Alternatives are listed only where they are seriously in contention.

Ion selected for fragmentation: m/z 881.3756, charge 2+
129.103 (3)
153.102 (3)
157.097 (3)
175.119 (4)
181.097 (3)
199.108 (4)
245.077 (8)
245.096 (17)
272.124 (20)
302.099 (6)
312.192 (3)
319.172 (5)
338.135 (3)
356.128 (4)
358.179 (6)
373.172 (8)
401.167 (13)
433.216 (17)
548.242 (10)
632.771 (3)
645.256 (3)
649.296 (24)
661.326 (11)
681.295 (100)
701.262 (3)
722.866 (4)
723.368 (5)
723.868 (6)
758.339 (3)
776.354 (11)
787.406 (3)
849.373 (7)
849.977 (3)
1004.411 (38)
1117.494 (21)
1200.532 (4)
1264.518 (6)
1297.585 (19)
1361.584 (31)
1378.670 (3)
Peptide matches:
1. VGDEPM(+15.99)IC(+125.05)DLDNGSR (99%)
Molecular formula: C70H112N20O29S2
Error: +1.2 ppm
Backbone bonds with an ion: 12 of 14
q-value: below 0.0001
Protein: Probable ubiquitin carboxyl-terminal hydrolase FAF (faf, P55824)
Protein positions: 1288-1302
Taxon: Drosophila melanogaster
Observed mass: 1760.737 Da
Order taken from the database: V1-G2, G13-S14
Assignments: 175.119 = y1 +R, 319.172 = y3 +GS, 433.216 = y4 +N, 548.242 = y5 +D, 661.326 = y6 +L, 776.354 = y7 +D, 1004.411 = y8 +C(+125.05), 1117.494 = y9 +I, 632.771 = y10^2 +M(+15.99), 1361.584 = y11 +P, 681.295 = y11^2, 157.097 = b2 +VG, 272.124 = b3 +D, 401.167 = b4 +E, 645.256 = b6 +PM(+15.99), 758.339 = b7 +I, 1200.532 = y10-CH4SO, 1297.585 = y11-CH4SO, 649.296 = y11-CH4SO^2, 129.103 = a2, 373.172 = a4, 849.373 = p-CH4SO^2, 245.077 = internal-DE, 245.096 = internal-PM(+15.99), 302.099 = internal-GDE, 358.179 = internal-PM(+15.99)I, 701.262 = internal-PM(+15.99)IC(+125.05)D

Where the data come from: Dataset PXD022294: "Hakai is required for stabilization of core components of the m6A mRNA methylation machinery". Species of origin: Drosophila melanogaster. The peptides come from proteins digested with trypsin. Instrument and fragmentation method: Q Exactive Plus, HCD.